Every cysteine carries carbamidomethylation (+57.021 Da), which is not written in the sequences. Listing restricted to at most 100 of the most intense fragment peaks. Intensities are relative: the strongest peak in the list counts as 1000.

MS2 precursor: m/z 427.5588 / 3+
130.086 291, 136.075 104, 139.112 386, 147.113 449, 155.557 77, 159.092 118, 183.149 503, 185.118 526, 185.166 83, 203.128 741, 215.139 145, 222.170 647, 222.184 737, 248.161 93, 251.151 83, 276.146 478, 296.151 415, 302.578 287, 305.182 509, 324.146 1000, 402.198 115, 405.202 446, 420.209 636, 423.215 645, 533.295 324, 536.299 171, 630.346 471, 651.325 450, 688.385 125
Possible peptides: {"HWVLDPIDGTK": "99%"}
Molecular formula: C59H89N15O17
Calculated mass: 1279.6561 Da
Precursor error: -1.2 ppm
Explained intensity: 55%
Peak annotations:
130.086 → y1-NH3
147.113 → y1
159.092 → imm(W)
248.161 → y2
296.151 → a2
305.182 → y3
324.146 → b2
402.198 → y4-H2O
405.202 → b3-H2O
420.209 → y4
423.215 → b3
533.295 → y5
536.299 → b4
630.346 → y6
651.325 → b5

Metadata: This one is from Cajanus cajan. Sample conditions: material: leaf. Peptides were generated by digestion with trypsin. The instrument used was Q Exactive HF.